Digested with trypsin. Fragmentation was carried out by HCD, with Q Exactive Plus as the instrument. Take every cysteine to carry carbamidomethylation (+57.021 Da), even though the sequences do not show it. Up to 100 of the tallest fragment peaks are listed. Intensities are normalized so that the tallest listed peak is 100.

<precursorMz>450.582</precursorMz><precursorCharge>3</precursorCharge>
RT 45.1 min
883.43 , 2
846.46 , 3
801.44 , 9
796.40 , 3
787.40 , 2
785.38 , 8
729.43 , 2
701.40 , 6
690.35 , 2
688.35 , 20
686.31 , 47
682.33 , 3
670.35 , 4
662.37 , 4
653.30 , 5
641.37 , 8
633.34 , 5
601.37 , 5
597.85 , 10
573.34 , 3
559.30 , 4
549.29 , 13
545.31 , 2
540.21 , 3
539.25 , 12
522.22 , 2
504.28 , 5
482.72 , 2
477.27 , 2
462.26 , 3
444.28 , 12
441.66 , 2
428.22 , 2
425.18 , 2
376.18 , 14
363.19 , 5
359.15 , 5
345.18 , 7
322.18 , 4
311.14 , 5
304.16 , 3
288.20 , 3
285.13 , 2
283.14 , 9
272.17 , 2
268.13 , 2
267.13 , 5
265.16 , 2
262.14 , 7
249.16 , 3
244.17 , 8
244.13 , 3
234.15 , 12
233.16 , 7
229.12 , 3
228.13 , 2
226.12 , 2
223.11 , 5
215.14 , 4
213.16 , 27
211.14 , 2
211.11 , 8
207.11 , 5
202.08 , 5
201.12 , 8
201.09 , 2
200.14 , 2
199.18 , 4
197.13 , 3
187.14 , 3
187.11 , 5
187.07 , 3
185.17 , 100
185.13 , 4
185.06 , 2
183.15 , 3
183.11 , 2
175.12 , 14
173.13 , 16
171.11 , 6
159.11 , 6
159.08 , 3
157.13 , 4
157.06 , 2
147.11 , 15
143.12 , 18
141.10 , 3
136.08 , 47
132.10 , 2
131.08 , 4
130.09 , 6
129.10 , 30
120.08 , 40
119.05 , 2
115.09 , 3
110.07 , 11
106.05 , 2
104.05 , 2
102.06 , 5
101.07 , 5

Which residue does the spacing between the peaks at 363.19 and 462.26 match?
The match is valine (V): gap 99.07, residue mass 99.07.

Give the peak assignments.
imm F at 120.08 | y1-H2O at 129.10 | y1 at 147.11 | y5 at 549.29 | y2 at 234.15 | y3-H2O at 345.18 | a2 at 233.16 | y1-NH3 at 130.09 | b4 at 504.28 | imm E at 102.06 | y3 at 363.19 | y6 at 662.37 | b6-H2O at 670.35 | b4-NH3++ at 244.13 | y4 at 462.26 | y8 at 846.46

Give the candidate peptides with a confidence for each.
FLKDPSLSVESK
Estimated confidence: 0.99
Likely interfering peptide: LVFYNDK, 2+, precursor 449.74. Ions: b2 at 213.16 | y2 at 262.14 | y3 at 376.18 | y4 at 539.25 | y5 at 686.31 | y6 at 785.38